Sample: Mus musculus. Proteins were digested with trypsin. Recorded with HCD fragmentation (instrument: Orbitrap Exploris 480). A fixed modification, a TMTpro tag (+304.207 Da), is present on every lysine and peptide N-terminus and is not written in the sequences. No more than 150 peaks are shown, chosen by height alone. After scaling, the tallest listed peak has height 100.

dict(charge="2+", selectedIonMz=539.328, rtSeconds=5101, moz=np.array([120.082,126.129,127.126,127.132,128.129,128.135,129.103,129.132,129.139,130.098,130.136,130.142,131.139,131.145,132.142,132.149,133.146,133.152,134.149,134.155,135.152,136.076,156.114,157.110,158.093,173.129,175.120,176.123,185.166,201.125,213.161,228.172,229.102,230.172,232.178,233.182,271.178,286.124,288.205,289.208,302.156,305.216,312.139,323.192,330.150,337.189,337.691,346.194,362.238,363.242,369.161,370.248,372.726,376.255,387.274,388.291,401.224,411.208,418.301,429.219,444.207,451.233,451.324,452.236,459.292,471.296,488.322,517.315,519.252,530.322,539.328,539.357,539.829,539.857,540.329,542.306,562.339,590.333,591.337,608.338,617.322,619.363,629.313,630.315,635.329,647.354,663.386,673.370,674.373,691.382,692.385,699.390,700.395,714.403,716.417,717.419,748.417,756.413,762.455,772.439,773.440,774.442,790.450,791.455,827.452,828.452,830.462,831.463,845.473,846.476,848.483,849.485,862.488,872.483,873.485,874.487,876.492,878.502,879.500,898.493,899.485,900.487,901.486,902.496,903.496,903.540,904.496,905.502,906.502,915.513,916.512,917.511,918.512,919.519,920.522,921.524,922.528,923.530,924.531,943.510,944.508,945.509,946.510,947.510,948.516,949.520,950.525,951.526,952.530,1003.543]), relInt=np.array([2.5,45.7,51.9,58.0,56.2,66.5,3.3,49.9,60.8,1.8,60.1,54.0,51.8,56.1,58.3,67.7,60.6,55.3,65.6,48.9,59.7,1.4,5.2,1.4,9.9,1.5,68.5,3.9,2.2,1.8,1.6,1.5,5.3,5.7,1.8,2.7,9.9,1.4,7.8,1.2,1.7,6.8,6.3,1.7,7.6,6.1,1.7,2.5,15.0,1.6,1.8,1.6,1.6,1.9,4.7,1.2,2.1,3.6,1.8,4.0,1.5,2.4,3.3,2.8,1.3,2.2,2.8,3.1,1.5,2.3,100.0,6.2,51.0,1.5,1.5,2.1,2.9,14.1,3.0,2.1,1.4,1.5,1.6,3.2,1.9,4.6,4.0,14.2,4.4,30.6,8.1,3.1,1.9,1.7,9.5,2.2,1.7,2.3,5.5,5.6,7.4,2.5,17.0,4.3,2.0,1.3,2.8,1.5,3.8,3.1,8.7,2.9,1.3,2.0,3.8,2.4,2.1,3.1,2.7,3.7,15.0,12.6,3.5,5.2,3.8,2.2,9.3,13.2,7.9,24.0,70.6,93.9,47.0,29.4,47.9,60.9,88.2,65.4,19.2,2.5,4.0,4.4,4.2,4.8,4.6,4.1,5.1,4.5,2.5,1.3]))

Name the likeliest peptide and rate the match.
GPMTVLR (prob. 99%)

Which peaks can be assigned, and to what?
  175.120 y1
  288.205 y2
  387.274 y3
  488.322 y4
  619.363 y5
  716.417 y6
  362.238 b1
  459.292 b2
  590.333 b3
  691.382 b4
  790.450 b5
  903.540 b6
  157.110 y1-18
  158.093 y1-17
  271.178 y2-17
  370.248 y3-17
  471.296 y4-17
  699.390 y6-17
  673.370 b4-18
  772.439 b5-18
  562.339 a3
  663.386 a4
  762.455 a5
  530.322 prec-18^2+
  539.328 prec^2+
  312.139 PMT-18 internal
  330.150 PMT internal
  429.219 PMTV internal
  542.306 PMTVL internal
  305.216 intact tag
  126.129 reporter ion
  127.126 reporter ion
  127.132 reporter ion
  128.129 reporter ion
  128.135 reporter ion
  129.132 reporter ion
  129.139 reporter ion
  130.136 reporter ion
  130.142 reporter ion
  131.139 reporter ion
  131.145 reporter ion
  132.142 reporter ion
  132.149 reporter ion
  133.146 reporter ion
  133.152 reporter ion
  134.149 reporter ion
  134.155 reporter ion
  135.152 reporter ion
  176.123 y1 iso1
  289.208 y2 iso1
  363.242 b1 iso1
  539.829 prec^2+ iso1
  540.329 prec^2+ iso2
  591.337 b3 iso1
  674.373 b4-18 iso1
  692.385 b4 iso1
  700.395 y6-17 iso1
  717.419 y6 iso1
  791.455 b5 iso1

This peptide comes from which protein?
Gamma-aminobutyric acid receptor subunit alpha-1 (Gabra1, P62812), residues 105 to 111.